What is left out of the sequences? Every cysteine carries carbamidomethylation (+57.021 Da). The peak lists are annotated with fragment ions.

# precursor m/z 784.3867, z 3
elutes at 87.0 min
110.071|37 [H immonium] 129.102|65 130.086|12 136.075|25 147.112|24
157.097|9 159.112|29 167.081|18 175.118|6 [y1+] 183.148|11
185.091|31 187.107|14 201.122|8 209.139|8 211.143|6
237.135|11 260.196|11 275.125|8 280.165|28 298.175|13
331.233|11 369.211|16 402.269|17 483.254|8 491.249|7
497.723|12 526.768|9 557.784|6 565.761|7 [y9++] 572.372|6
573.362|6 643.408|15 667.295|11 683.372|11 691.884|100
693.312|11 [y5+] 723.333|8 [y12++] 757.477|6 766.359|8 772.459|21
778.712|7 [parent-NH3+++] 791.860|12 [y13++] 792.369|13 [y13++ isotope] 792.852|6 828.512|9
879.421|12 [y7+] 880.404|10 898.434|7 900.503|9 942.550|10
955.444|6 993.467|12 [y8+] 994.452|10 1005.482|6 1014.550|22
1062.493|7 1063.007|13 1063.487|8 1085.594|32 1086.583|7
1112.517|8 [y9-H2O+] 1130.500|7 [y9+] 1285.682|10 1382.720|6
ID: KIDVELAHSLDHNSVVCCVR (0.90)
Chemical formula: C98H163N31O32S2; Calculated monoisotopic mass: 2350.1522 Da; Backbone bonds with an ion: 7 of 19; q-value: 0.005; Source protein: Chromatin-silencing transcriptional regulator (DASC09_046740, A0AAV5QS95); Position in protein: 323-342; Observed mass: 2350.138 Da; Residues the ladder does not order: K1-A7, S9-D11, S14-V15, V16-V19

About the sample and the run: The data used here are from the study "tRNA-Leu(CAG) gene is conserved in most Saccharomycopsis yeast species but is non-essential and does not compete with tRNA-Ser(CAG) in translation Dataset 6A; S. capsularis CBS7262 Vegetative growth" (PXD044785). The analysed material came from Saccharomycopsis capsularis. Recorded for this sample: strain: CBS7262; material: cells; time: vegetative growth, 3 days; medium: YPD agar. Protein cleavage by trypsin. Mass spectrometer: Q Exactive. Fragmentation method: HCD.